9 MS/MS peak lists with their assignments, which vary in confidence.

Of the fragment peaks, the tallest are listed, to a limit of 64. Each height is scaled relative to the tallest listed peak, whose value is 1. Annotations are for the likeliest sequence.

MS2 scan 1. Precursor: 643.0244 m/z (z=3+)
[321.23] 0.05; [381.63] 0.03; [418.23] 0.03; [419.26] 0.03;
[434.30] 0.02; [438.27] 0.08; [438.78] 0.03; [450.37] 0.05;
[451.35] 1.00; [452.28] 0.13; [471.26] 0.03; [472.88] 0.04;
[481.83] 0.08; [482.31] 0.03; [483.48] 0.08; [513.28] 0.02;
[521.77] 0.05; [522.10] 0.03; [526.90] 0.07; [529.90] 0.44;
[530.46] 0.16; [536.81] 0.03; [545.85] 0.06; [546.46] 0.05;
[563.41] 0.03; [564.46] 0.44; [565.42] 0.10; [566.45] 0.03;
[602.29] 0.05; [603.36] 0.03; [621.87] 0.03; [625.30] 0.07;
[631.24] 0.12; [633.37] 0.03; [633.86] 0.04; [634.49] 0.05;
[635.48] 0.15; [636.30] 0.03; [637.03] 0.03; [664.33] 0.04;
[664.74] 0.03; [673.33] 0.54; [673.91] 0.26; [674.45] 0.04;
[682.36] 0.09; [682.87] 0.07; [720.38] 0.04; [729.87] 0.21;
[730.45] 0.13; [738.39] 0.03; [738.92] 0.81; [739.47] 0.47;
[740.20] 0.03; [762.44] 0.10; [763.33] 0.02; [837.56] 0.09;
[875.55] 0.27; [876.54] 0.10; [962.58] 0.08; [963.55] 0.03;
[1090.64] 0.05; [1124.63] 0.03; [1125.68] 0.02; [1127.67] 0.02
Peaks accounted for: b5 2+ = 438.27, y1 = 451.35, y1 iso1 = 452.28, b6 2+ = 481.83, y6 2+ = 483.48, y7 2+ = 526.90, b7 2+ = 545.85, y2 = 564.46, y2 iso1 = 565.42, b3 = 633.37, y3 = 635.48, y3 iso1 = 636.30, b10-H2O 2+ = 673.33, b10 2+ = 682.36, b11-H2O 2+ = 729.87, b11 2+ = 738.92, b4 = 762.44, b4 iso1 = 763.33, y5 = 837.56, b5 = 875.55, b5 iso1 = 876.54, b6 = 962.58, b6 iso1 = 963.55, b7 = 1090.64
Assignment: [TMTpro]-EAQELSQN[Deamidated]SAIK[TMTpro] [almost certain, 99%]

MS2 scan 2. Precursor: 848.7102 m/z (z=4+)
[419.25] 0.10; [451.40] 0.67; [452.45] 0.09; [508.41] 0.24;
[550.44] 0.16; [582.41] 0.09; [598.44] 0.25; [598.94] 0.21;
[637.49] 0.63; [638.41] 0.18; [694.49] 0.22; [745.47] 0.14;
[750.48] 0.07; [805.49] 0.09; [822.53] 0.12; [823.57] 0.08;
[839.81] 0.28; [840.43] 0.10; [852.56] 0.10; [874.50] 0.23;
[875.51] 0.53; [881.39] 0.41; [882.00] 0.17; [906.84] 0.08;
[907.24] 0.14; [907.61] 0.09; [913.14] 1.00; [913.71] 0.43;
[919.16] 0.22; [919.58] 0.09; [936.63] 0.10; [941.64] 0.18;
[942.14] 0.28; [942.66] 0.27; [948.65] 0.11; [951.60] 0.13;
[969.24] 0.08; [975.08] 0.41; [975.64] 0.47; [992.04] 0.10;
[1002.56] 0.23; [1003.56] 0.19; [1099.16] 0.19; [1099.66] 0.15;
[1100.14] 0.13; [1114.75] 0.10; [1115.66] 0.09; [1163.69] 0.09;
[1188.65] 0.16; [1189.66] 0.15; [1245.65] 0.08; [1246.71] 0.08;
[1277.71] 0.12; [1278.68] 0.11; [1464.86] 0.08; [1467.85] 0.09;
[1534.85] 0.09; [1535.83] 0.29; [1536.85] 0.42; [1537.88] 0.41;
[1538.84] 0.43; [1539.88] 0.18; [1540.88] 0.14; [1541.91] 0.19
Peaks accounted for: y5 2+ = 419.25, y1 = 451.40, y1 iso1 = 452.45, y2 = 550.44, y3 = 637.49, y3 iso1 = 638.41, b4-H2O or b8-H2O 2+ = 745.47, y4 = 750.48, b11 2+ = 941.64, y14 2+ = 942.66, y6 = 951.60, b12 2+ = 992.04, b17 2+ = 1277.71
Assignment: [TMTpro]-TEIDK[TMTpro]PSQM[Oxidation]QVTDVQDNSISVK[TMTpro] via the M+1 peak [highly likely, 90%]

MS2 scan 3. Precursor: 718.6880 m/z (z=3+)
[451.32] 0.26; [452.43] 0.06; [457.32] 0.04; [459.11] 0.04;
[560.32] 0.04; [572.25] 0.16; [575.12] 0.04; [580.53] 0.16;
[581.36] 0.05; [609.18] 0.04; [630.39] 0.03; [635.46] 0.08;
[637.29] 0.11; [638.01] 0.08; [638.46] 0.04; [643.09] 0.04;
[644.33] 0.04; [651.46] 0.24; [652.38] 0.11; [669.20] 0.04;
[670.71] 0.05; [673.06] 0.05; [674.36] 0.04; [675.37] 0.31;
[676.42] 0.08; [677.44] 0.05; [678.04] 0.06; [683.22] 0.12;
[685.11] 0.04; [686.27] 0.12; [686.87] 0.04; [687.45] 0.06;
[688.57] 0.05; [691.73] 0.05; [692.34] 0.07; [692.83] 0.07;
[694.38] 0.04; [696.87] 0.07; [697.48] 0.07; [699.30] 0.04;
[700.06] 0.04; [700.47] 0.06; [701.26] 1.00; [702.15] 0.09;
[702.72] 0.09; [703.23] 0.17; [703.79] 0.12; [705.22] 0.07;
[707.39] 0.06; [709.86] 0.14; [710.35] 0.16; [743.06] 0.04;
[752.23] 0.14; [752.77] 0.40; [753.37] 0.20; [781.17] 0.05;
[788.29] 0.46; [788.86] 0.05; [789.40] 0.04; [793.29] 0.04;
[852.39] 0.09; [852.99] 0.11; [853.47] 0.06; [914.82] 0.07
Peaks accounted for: y1 = 451.32, y2 = 580.53, y2 iso1 = 581.36, b8 2+ or y8 2+ = 637.29, y3 = 651.46, y3 iso1 = 652.38, y9 2+ = 701.26, b9 2+ = 703.23, b10 2+ = 752.77, b4 = 753.37, b11 2+ = 788.29, b12 2+ or y12 2+ = 852.39
Assignment: [TMTpro]-FN[Deamidated]ADEFEDMVAEK[TMTpro] [highly likely, 85%]

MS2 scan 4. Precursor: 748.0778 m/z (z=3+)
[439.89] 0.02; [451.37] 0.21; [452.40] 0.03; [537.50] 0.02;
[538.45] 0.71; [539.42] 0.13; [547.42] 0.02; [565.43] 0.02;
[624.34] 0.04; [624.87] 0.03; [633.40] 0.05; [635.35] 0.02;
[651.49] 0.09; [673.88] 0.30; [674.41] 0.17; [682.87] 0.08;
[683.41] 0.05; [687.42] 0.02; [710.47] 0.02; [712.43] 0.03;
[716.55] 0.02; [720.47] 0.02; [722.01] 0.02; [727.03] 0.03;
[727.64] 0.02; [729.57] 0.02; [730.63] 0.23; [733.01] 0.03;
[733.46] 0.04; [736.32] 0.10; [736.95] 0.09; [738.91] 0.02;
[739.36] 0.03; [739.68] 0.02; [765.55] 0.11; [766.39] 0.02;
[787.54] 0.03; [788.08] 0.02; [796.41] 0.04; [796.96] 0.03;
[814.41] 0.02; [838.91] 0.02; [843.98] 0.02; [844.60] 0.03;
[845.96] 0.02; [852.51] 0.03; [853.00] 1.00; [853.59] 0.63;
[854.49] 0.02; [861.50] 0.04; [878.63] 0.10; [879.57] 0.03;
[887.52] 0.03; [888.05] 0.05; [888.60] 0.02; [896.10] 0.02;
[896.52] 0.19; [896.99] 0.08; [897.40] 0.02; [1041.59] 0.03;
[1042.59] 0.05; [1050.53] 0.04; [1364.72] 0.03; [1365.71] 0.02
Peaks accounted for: y1 = 451.37, y1 iso1 = 452.40, y2 = 538.45, y2 iso1 = 539.42, b2 = 547.42, b9-H2O 2+ = 624.34, y3 = 651.49, b10-H2O 2+ = 673.88, b10 2+ = 682.87, b11-H2O 2+ = 730.63, y11 2+ = 733.46, b11 2+ = 739.36, y4 = 765.55, y4 iso1 = 766.39, b12-H2O 2+ = 787.54, b12 2+ = 796.41, b13 2+ = 853.00, y5-NH3 = 861.50, y5 = 878.63, y5 iso1 = 879.57, b14-H2O 2+ = 887.52, b6 = 1050.53, b10 = 1364.72, b10 iso1 = 1365.71
Assignment: [TMTpro]-EIN[Deamidated]DC[Carbamidomethyl]IGGTVLNISK[TMTpro] [highly likely, 95%]

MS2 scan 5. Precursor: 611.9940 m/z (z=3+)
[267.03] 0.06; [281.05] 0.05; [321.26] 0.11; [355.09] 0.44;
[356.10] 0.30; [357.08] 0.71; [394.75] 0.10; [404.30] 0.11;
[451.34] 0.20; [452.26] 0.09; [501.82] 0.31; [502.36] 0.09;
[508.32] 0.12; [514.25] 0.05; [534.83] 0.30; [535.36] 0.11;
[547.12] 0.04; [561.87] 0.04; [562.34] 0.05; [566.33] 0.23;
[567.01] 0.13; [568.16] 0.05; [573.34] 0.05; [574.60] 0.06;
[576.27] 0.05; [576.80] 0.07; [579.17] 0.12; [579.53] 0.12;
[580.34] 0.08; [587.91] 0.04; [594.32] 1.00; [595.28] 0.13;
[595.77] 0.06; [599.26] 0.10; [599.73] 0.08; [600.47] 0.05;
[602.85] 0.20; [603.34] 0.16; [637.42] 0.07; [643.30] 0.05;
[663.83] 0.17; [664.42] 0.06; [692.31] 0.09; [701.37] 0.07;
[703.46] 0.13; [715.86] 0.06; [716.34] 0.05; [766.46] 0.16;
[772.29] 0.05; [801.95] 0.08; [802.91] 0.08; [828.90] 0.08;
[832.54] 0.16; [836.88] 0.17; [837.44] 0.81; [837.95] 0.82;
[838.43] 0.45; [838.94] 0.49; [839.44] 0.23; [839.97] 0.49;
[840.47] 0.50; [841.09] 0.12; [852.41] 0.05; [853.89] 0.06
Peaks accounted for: b1 = 404.30, y1 = 451.34, y6 2+ = 501.82, y2 = 508.32, b7 2+ = 534.83, y7 2+ = 566.33, b3 = 574.60, b8 2+ = 599.26, y3 = 637.42, b9 2+ = 663.83, b10 2+ = 692.31, b4 = 703.46, y10 2+ = 715.86, y4 = 766.46, b5 = 832.54
Assignment: [TMTpro]-VAVEEVDEEGK[TMTpro] with a sodium ion in place of a proton (+21.982 Da) (unlocalised) [about even, 40%]

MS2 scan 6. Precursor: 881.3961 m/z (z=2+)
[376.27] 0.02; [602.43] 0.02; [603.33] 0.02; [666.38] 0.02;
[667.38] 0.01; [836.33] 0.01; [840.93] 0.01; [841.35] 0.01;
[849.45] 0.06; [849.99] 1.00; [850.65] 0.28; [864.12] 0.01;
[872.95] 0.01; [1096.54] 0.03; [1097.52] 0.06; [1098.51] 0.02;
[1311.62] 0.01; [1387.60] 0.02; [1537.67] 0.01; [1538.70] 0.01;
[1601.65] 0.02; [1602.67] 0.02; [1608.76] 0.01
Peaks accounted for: y4 = 376.27, b3 = 666.38, b3 iso1 = 667.38, y10 = 1096.54
Assignment: [TMTpro]-M[Oxidation]VDC[Carbamidomethyl]TC[Carbamidomethyl]LGEGSGR [about even, 60%]

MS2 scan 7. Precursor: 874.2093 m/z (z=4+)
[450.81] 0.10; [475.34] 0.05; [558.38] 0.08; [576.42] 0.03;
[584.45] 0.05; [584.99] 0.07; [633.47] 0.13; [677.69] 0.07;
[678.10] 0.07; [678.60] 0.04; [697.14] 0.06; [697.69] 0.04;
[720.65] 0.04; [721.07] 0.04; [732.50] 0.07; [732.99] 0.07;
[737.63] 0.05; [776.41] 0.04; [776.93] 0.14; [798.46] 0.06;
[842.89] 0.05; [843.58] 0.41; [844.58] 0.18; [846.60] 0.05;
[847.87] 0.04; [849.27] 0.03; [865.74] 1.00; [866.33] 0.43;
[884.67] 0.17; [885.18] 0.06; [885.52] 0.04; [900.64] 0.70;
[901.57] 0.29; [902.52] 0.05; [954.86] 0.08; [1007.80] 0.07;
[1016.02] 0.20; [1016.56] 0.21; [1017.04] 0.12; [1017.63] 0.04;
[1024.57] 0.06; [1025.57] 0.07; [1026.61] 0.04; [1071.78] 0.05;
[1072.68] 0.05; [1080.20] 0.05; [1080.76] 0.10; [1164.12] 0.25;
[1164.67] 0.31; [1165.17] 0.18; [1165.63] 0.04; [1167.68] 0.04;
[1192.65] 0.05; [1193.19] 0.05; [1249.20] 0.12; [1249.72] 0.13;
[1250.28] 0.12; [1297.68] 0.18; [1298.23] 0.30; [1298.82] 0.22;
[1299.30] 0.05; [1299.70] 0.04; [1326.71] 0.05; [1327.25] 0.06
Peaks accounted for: b7 2+ = 450.81, b2 = 475.34, b3 = 576.42, b4 = 633.47, b6 = 843.58, b6 iso1 = 844.58, y26 3+ = 865.74, b17-H2O 2+ = 866.33, y27 3+ = 884.67, b7 = 900.64, b7 iso1 = 901.57, y19 2+ = 1016.02, y21 2+ = 1080.20, y23 2+ = 1164.12, b10 = 1167.68, y24 2+ = 1192.65, y25 2+ = 1249.20, y26 2+ = 1297.68
Assignment: [TMTpro]-GLTGPIGPP[Oxidation]GPAGAP[Oxidation]GDK[TMTpro]GESGP[Oxidation]SGPAGPTGAR [less likely, 10%] or [TMTpro]-GLTGPIGPP[Oxidation]GPAGAP[Oxidation]GDK[TMTpro]GESGPSGP[Oxidation]AGPTGAR [less likely, 10%] or [TMTpro]-GLTGPIGPP[Oxidation]GPAGAPGDK[TMTpro]GESGPSGP[Oxidation]AGP[Oxidation]TGAR [less likely, 5%] or [TMTpro]-GLTGPIGPP[Oxidation]GP[Oxidation]AGAP[Oxidation]GDK[TMTpro]GESGPSGPAGPTGAR [less likely, 5%]
The doubt is over which residue is modified.

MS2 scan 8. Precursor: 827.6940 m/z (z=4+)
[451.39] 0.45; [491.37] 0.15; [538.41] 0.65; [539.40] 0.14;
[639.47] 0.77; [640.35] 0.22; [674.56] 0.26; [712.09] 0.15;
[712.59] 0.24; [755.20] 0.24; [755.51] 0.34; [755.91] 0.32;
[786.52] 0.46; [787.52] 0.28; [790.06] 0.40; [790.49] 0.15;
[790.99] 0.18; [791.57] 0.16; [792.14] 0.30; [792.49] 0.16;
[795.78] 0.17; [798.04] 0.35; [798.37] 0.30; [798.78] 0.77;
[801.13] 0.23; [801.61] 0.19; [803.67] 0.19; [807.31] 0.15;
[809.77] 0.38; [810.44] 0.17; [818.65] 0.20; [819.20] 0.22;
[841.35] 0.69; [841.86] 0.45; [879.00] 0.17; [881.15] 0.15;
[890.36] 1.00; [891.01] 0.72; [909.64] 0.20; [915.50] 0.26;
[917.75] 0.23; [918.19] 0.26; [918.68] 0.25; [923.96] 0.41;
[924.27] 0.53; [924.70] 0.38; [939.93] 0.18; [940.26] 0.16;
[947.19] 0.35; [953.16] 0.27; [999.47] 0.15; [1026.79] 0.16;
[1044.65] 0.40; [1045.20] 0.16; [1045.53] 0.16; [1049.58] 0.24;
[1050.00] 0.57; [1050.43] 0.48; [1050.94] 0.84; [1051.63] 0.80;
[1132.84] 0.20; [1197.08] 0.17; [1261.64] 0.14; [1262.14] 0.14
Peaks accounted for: y1 = 451.39, b2 = 491.37, y2 = 538.41, y2 iso1 = 539.40, y3 = 639.47, y3 iso1 = 640.35, b15 3+ = 755.51, y4 = 786.52, y4 iso1 = 787.52, b9 2+ = 790.06, b17 3+ = 841.35, b18 3+ = 890.36, y5 = 915.50, b19 3+ = 923.96, y6 = 1044.65
Assignment: [TMTpro]-ADRETVAVK[TMTpro]PTENNEEEFTSK[TMTpro] via the M+1 peak [about even, 50%] or [TMTpro]-ADRETVAVK[TMTpro]PTEN[Deamidated]NEEEFTSK[TMTpro] [less likely, 20%] or [TMTpro]-ADRETVAVK[TMTpro]PTENN[Deamidated]EEEFTSK[TMTpro] [less likely, 15%]

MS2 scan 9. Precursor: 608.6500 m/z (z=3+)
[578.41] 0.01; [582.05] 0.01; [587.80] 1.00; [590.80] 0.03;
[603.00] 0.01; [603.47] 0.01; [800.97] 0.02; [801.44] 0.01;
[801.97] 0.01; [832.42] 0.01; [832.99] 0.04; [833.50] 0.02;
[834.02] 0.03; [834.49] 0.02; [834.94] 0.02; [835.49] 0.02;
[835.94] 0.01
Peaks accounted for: no ion series assigned
Assignment: unidentified

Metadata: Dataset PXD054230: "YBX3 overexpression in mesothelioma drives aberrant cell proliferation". organism=Homo sapiens. Recorded for this sample: material: cultured cells; extract: OOPS interface (RNA-bound proteins); mixed conditions: mesothelioma patient-derived cell lines 7T, 8T, 13T and healthy primary control cells. Proteins were digested with trypsin. The peptide ions were fragmented by CID; the mass spectrometer was Orbitrap Fusion Lumos. Fragment tolerance: 0.5 m/z.